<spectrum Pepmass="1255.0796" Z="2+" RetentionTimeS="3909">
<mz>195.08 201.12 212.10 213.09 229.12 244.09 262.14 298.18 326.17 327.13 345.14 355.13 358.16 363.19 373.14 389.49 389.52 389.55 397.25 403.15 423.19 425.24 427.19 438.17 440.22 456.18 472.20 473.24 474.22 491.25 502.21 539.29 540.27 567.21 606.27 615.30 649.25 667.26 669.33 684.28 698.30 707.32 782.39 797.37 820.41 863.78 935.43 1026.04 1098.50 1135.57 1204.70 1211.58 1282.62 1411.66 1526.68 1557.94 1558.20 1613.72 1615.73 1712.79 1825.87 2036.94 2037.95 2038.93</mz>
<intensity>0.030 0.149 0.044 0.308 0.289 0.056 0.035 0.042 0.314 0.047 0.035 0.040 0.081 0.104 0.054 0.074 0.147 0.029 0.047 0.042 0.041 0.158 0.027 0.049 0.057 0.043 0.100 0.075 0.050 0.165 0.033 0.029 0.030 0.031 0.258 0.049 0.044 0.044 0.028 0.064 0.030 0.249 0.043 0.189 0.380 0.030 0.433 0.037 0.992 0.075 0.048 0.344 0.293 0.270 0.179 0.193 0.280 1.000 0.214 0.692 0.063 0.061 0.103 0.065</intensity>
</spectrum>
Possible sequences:
1. VEENPDIVSDEAIYDLTDQTDK (0.99)
Monoisotopic mass: 2508.1391 Da | Intensity explained: 81% | Bonds covered: 18 of 21 | Neutral mass: 2508.145 Da
Annotated peaks:
- 262.14: y2
- 363.19: y3
- 491.25: y4
- 606.27: y5
- 707.32: y6
- 820.41: y7
- 935.43: y8
- 1211.58: y10
- 1282.62: y11
- 1526.68: y13
- 1613.72: y14
- 1712.79: y15
- 1825.87: y16
- 2037.95: y18
- 229.12: b2
- 358.16: b3
- 472.20: b4
- 684.28: b6
- 797.37: b7
- 1098.50: b10
- 1411.66: b13
- 473.24: y4-H2O
- 474.22: y4-NH3
- 667.26: b6-NH3
- 201.12: a2
- 212.10: NP internal
- 213.09: PD internal
- 244.09: EN internal
- 326.17: PDI internal
- 327.13: NPD internal
- 345.14: TDQ internal
- 355.13: EEN-H2O internal
- 373.14: EEN internal
- 403.15: SDEA internal
- 425.24: PDIV internal
- 440.22: NPDI internal
- 456.18: ENPD internal

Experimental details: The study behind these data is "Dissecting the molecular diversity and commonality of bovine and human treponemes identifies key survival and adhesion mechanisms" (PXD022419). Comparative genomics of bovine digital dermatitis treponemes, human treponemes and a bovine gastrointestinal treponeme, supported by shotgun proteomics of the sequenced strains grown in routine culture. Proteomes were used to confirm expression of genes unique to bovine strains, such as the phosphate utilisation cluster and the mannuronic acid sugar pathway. Sample conditions: organism: Treponema phagedenis; material: cell pellet. Protein digestion was performed with trypsin. The mass spectrometer was Q Exactive.